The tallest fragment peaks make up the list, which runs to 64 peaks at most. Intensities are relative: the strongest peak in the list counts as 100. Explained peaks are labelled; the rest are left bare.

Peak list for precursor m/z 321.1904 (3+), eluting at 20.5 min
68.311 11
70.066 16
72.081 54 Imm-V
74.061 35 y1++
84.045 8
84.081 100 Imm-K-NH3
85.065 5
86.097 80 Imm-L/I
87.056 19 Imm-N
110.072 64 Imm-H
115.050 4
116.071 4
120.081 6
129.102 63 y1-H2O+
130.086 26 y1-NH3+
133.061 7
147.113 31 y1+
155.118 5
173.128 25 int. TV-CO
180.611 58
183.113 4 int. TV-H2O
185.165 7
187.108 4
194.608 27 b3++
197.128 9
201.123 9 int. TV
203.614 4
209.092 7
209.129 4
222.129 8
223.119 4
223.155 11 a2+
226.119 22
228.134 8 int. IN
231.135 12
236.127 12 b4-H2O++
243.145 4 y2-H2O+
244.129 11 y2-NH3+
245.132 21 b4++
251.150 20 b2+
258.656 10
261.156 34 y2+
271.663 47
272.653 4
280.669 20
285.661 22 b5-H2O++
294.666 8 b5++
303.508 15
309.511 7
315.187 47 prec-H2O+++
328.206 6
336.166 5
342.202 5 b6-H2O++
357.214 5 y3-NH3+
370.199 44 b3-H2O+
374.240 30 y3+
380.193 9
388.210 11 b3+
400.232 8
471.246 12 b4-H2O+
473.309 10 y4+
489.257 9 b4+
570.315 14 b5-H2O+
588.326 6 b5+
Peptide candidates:
1. HIHTVINK, firm
Mods: none; Precursor mass error: -1.2 ppm; Explained intensity: 72%; Taxon: Caenorhabditis elegans; Neutral mass: 960.549 Da

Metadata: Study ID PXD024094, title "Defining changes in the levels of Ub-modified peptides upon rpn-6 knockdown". This sample is of Caenorhabditis elegans origin. Study of how proteasome loss changes ubiquitinated peptides in young adult Caenorhabditis elegans. Day-5 adult worms were fed control vector RNAi or rpn-6 RNAi, and diGly-modified peptides were enriched and quantified label-free. Sample details: material: whole worms; genotype: wild type; time: day 5 of adulthood; extract: diGly (K-ε-GG) peptide enrichment; treatment: vector RNAi (control). Cleavage enzyme: trypsin. Instrument: Q Exactive HF; fragmentation: HCD.